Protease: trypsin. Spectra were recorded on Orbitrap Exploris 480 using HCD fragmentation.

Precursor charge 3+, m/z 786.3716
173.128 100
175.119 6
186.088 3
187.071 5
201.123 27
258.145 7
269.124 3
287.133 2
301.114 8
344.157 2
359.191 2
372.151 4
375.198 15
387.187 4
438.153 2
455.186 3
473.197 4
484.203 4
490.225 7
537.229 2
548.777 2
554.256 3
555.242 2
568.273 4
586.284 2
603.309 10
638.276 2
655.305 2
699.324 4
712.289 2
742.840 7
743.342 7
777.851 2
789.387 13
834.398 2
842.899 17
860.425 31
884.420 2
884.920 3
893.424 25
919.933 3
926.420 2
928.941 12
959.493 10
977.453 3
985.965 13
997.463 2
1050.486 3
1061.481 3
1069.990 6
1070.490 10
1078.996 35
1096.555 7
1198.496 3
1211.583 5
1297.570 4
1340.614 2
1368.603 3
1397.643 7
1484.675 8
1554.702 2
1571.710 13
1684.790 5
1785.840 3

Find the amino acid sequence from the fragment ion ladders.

Precursor at m/z 786.3716 and 3+, hence neutral mass 2356.093 Da.

y ladder from the C-terminus, baseline water + proton = 19.018:
y1 175.119: +156.101 = R
y3 375.198: +200.079 = a gap consistent with A + E, or C + P
y4 490.225: +115.027 = D
y5 603.309: +113.084 = L/I
y6 789.387: +186.078 = W
y7 860.425: +71.038 = A
y8 959.493: +99.068 = V
y9 1096.555: +137.062 = H
y10 1211.583: +115.028 = D
y11 1340.614: +129.031 = E
y12 1397.643: +57.029 = G
y13 1484.675: +87.032 = S
y14 1571.710: +87.035 = S
y15 1684.790: +113.080 = L/I
y16 1785.840: +101.050 = T
Spacing between the final y ion and MH+: 571.26 = a gap, left open

b ions read from the N-terminal end; the starting point is a proton (1.007):
b2 201.123: +200.116 = a gap consistent with L/I + S, or T + V
b3 258.145: +57.022 = G
b4 387.187: +129.042 = E

Across the two ladders, b 387.187 to the complement of y 1785.840: 185.08 = a gap consistent with A + N, or G + Q

From these steps alone: <200.116>GE<185.08>TLSSGEDHVAWLD<200.079>R. I and L are not distinguished.

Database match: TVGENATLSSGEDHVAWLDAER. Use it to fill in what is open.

TV weighs 200.116, for the gap of 200.116.
NA weighs 185.080, for the gap of 185.08.
AE weighs 200.080, for the gap of 200.079.
The whole peptide comes to 2356.093 Da, against 2356.093 measured.

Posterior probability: 99%
What each peak is: 173.13 -> a2, 1079.00 -> y20^2, 860.43 -> y7, 201.12 -> b2, 893.42 -> y16^2, 842.90 -> y15^2, 375.20 -> y3, 1571.71 -> y14, 789.39 -> y6, 985.97 -> y18^2, 928.94 -> y17^2, 959.49 -> y8, 603.31 -> y5, 1070.49 -> y20-NH3^2, 301.11 -> int(GEN), 1484.68 -> y13, 258.15 -> b3, 743.34 -> y13^2 iso1, 490.23 -> y4, 1096.56 -> y9, 1397.64 -> y12, 742.84 -> y13^2, 175.12 -> y1, 1069.99 -> y20-H2O^2, 187.07 -> int(GE), 1211.58 -> y10, 1684.79 -> y15, 372.15 -> int(GENA), 699.32 -> y12^2, 387.19 -> b4, 473.20 -> y4-NH3, 484.20 -> b5-NH3, 977.45 -> y18-NH3^2, 884.92 -> y16-H2O^2 iso1, 186.09 -> int(NA), 1050.49 -> y19^2, 554.26 -> b6-H2O, 919.93 -> y17-H2O^2, 1785.84 -> y16, 555.24 -> b6-NH3, 884.42 -> y16-H2O^2, 1340.61 -> y11, 586.28 -> y5-NH3, 287.13 -> y2-NH3, 777.85 -> y14-NH3^2, 655.31 -> b7-H2O, 548.78 -> y9^2, 359.19 -> a4